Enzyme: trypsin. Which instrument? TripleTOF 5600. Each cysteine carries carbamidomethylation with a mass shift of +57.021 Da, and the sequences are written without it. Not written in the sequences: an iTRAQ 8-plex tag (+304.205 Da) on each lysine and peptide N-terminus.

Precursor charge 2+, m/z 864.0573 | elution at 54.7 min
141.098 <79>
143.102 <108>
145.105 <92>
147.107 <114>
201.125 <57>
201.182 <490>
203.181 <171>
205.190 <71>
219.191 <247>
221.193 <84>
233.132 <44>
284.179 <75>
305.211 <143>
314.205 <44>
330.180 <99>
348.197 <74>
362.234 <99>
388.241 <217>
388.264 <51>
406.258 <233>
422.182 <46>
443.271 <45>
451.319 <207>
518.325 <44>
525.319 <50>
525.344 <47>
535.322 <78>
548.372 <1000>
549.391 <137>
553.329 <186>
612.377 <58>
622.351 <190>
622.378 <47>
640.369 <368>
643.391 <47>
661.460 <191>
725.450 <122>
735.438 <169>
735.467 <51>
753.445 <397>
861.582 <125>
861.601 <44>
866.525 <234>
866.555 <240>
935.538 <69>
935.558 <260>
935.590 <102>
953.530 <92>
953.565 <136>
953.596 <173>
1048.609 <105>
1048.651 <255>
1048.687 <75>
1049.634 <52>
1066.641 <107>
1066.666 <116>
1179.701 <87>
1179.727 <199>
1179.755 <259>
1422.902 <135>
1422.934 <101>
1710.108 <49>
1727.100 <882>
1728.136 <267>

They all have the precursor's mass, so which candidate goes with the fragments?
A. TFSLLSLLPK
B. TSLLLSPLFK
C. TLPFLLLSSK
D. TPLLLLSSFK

The peptide is TFSLLSLLPK (A). Per candidate, the matched b and y ions number 12 for A, 2 for B, 2 for C and 3 for D.

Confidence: 99%
Assignments: y1 (451.319), y2 (548.372), y3 (661.460), y5 (861.582), b1 (406.258), b2 (553.329), b3 (640.369), b4 (753.445), b5 (866.525), b6 (953.565), b7 (1066.641), b8 (1179.727), b2-H2O (535.322), b3-H2O (622.351), b4-H2O (735.438), b6-H2O (935.558), b7-H2O (1048.651), a2 (525.344), a3 (612.377), a4 (725.450), prec (1727.100), SL internal (201.125), SLL internal (314.205), whole tag (305.211)